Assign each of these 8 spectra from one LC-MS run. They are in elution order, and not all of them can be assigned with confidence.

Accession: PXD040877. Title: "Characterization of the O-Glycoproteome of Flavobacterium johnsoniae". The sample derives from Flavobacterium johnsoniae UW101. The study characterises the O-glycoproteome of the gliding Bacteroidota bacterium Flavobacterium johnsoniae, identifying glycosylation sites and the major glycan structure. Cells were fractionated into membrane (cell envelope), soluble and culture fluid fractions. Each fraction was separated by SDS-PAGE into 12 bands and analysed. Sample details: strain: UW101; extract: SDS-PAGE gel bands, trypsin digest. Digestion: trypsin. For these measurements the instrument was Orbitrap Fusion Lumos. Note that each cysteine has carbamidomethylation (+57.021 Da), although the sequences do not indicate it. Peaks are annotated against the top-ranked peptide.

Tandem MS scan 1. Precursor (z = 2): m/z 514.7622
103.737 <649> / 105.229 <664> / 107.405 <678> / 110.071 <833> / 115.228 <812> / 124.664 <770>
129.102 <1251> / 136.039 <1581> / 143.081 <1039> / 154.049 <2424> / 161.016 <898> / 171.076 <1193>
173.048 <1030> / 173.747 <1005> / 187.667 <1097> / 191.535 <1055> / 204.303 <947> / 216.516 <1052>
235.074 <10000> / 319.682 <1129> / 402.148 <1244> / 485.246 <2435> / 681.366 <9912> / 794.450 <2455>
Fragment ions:
| m/z | ion |
|---|---|
| 485.246 | y4 |
| 681.366 | y6 |
| 794.450 | y7 |
| 235.074 | b2 |
| 129.102 | y1-H2O |
| 171.076 | b2-CH4SO |
| 110.071 | imm(H) |
Shortlist: {"SM(+15.99)IPVHNSK": "probable, 90%"}
Elemental formula: C43H73N13O14S | Bond coverage: 3 of 8

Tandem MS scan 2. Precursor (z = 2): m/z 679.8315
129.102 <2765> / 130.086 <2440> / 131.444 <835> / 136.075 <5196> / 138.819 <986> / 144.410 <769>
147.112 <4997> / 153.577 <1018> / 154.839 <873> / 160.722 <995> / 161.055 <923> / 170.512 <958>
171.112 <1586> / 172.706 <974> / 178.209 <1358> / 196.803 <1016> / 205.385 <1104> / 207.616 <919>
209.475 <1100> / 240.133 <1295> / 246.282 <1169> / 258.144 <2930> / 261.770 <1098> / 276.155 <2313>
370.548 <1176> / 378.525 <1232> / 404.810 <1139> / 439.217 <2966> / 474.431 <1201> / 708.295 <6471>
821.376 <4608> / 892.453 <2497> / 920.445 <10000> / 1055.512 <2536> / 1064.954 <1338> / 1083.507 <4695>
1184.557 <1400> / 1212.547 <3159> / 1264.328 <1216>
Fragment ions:
| m/z | ion |
|---|---|
| 147.112 | y1 |
| 276.155 | y2 |
| 439.217 | y3 |
| 708.295 | b6 |
| 821.376 | b7 |
| 920.445 | b8 |
| 1083.507 | b9 |
| 1212.547 | b10 |
| 129.102 | y1-H2O |
| 130.086 | y1-NH3 |
| 258.144 | y2-H2O |
| 892.453 | a8 |
| 1055.512 | a9 |
| 1184.557 | a10 |
| 136.075 | imm(Y) |
Shortlist: {"RGYESDLVYEK": "confident, 99%"}
Elemental formula: C60H91N15O21 | Bond coverage: 5 of 10

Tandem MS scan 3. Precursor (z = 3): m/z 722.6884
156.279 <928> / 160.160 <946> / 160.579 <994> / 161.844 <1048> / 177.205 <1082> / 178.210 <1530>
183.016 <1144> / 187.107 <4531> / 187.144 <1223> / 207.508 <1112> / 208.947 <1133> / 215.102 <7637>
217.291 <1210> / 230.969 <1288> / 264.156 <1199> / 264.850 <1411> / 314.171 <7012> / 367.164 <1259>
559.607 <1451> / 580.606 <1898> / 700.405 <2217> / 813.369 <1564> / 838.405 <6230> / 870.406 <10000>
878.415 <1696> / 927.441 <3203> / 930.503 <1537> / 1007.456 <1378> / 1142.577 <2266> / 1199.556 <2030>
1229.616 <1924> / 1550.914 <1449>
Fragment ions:
| m/z | ion |
|---|---|
| 813.369 | y6 |
| 1199.556 | y9 |
| 870.406 | y14²⁺ |
| 215.102 | b2 |
| 314.171 | b3 |
| 878.415 | y7-CH4SO |
| 1007.456 | y8-CH4SO |
| 838.405 | y14-CH4SO²⁺ |
| 187.107 | a2 |
Shortlist: {"DVVLPAEDKKEEVMFM(+15.99)NR": "possible, 45%", "DVVLPAEDKKEEVM(+15.99)FMNR": "possible, 45%"}
Too few site-determining ions to place the modification firmly.
Likely also present: TISPDTEGINQLR (2+), giving y6 700.405, y8 930.503, y10 1142.577, y11 1229.616

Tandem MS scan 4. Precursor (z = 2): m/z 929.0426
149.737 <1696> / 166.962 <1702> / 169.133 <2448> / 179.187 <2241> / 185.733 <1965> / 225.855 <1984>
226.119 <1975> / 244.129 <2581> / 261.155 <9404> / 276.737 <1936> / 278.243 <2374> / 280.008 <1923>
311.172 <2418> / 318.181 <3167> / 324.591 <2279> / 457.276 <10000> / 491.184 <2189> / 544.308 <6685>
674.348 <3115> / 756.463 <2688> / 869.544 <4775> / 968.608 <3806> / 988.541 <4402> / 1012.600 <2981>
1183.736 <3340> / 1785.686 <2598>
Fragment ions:
| m/z | ion |
|---|---|
| 261.155 | y2 |
| 457.276 | y4 |
| 544.308 | y5 |
| 756.463 | y7 |
| 869.544 | y8 |
| 968.608 | y9 |
| 1183.736 | y11 |
| 318.181 | b3 |
| 674.348 | b7 |
| 988.541 | b10 |
| 244.129 | y2-NH3 |
| 311.172 | int(PVN) |
Shortlist: {"AVFAGEVSKVIVLSPVNK": "probable, 90%"}
Elemental formula: C86H145N21O24 | Bond coverage: 8 of 17

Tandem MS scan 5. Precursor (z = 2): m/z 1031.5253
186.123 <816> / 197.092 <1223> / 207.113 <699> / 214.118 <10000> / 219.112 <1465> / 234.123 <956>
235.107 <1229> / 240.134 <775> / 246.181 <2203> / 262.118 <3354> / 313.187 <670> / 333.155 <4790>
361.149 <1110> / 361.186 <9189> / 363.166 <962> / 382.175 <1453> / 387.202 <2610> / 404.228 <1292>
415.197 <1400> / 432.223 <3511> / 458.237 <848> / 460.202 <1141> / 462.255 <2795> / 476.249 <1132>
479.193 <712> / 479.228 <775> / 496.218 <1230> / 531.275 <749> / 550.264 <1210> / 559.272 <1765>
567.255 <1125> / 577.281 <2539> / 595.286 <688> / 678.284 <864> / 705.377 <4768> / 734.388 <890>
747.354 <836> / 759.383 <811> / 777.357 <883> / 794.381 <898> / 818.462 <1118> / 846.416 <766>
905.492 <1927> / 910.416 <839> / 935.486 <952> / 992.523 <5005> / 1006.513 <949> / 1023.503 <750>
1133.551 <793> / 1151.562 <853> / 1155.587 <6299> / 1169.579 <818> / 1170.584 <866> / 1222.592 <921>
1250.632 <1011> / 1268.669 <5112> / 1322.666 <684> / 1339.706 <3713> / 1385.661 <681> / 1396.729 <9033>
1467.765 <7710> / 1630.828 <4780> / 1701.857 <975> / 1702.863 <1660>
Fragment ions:
| m/z | ion |
|---|---|
| 246.181 | y2 |
| 462.255 | y4 |
| 577.281 | y5 |
| 705.377 | y6 |
| 818.462 | y7 |
| 905.492 | y8 |
| 992.523 | y9 |
| 1155.587 | y10 |
| 1268.669 | y11 |
| 1339.706 | y12 |
| 1396.729 | y13 |
| 1467.765 | y14 |
| 734.388 | y14²⁺ |
| 1630.828 | y15 |
| 1701.857 | y16 |
| 214.118 | b2 |
| 361.186 | b3 |
| 432.223 | b4 |
| 595.286 | b5 |
| 794.381 | b8 |
| 559.272 | y5-H2O |
| 197.092 | b2-NH3 |
| 415.197 | b4-NH3 |
| 777.357 | b8-NH3 |
| 186.123 | a2 |
| 404.228 | a4 |
| 207.113 | int(AY-CO) |
| 219.112 | int(FA) |
| 234.123 | int(NF-CO) |
| 235.107 | int(AY) |
| 262.118 | int(NF) |
| 313.187 | int(AGAL) |
| 333.155 | int(NFA) |
| 363.166 | int(AYAG) |
| 382.175 | int(FAY) |
| 460.202 | int(KDSE) |
| 496.218 | int(NFAY) |
| 1702.863 | y16 iso1 |
Shortlist: {"VNFAYAGALYSSIKDSEVK": "confident, 99%"}
Elemental formula: C94H144N22O30 | Bond coverage: 15 of 18

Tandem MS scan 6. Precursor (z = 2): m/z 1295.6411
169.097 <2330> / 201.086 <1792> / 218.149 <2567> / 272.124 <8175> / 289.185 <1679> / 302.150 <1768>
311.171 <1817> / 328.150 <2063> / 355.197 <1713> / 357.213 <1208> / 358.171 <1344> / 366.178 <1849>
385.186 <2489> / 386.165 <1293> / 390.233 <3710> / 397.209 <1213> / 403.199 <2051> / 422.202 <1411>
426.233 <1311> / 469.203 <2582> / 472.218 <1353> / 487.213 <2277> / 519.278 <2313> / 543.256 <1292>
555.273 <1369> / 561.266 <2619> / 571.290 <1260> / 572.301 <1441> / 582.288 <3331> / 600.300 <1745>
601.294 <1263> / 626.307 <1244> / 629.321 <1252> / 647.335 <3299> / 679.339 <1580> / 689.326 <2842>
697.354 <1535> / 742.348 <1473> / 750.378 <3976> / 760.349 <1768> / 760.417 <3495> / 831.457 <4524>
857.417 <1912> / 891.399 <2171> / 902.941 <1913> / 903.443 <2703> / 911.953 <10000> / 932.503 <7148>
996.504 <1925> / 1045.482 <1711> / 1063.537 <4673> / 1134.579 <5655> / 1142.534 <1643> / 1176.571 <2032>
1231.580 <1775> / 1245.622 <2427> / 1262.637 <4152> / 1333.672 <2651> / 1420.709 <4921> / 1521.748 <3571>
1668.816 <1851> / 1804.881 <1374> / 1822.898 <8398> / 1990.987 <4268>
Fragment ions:
| m/z | ion |
|---|---|
| 218.149 | y2 |
| 289.185 | y3 |
| 390.233 | y4 |
| 519.278 | y5 |
| 647.335 | y6 |
| 760.417 | y7 |
| 831.457 | y8 |
| 932.503 | y9 |
| 1063.537 | y10 |
| 1134.579 | y11 |
| 1262.637 | y12 |
| 1333.672 | y13 |
| 1420.709 | y14 |
| 1521.748 | y15 |
| 1668.816 | y16 |
| 1822.898 | y18 |
| 911.953 | y18²⁺ |
| 1990.987 | y20 |
| 272.124 | b3 |
| 600.300 | b7 |
| 697.354 | b8 |
| 629.321 | y6-H2O |
| 1245.622 | y12-NH3 |
| 1804.881 | y18-H2O |
| 902.941 | y18-H2O²⁺ |
| 903.443 | y18-NH3²⁺ |
| 582.288 | b7-H2O |
| 679.339 | b8-H2O |
| 750.378 | b9-H2O |
| 572.301 | a7 |
| 169.097 | int(PA) |
| 201.086 | int(AE) |
| 302.150 | int(PGF) |
| 358.171 | int(SAQA) |
| 403.199 | int(PGFT) |
| 561.266 | int(PGFTSA) |
| 571.290 | int(PAPGFT) |
Shortlist: {"AAEIGGTPAPGFTSAQAMTALQETAAK": "confident, 99%"}
Elemental formula: C111H180N30O39S | Bond coverage: 19 of 26

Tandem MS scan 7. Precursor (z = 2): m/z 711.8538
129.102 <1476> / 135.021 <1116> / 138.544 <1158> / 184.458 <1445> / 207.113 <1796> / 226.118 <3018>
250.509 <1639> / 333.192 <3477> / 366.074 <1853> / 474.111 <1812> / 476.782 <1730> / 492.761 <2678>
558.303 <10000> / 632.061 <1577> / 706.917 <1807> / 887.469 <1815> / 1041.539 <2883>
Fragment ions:
| m/z | ion |
|---|---|
| 333.192 | y2 |
| 558.303 | y4 |
| 887.469 | y7 |
| 492.761 | y8²⁺ |
| 1041.539 | y9 |
| 129.102 | y1-H2O |
| 207.113 | a2 |
| 226.118 | int(PQ) |
Shortlist: {"FSFGPSEIPQWK": "probable, 90%"}
Elemental formula: C69H95N15O18 | Bond coverage: 5 of 11

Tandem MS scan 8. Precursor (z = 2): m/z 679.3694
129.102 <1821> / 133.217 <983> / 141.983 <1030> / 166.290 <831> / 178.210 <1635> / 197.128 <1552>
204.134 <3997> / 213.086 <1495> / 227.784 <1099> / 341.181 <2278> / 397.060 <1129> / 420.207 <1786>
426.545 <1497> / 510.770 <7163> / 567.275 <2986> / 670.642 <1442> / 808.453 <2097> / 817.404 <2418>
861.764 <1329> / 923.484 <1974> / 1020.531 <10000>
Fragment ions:
| m/z | ion |
|---|---|
| 204.134 | y2 |
| 420.207 | y4 |
| 567.275 | y5 |
| 808.453 | y7 |
| 923.484 | y8 |
| 1020.531 | y9 |
| 510.770 | y9²⁺ |
| 129.102 | y1-H2O |
| 197.128 | a2 |
| 213.086 | int(PD) |
| 341.181 | int(PDK) |
Shortlist: {"(-17.03)-QILPDKIFSEGK": "confident, 99%"}
Elemental formula: C63H100N14O19 | Bond coverage: 6 of 11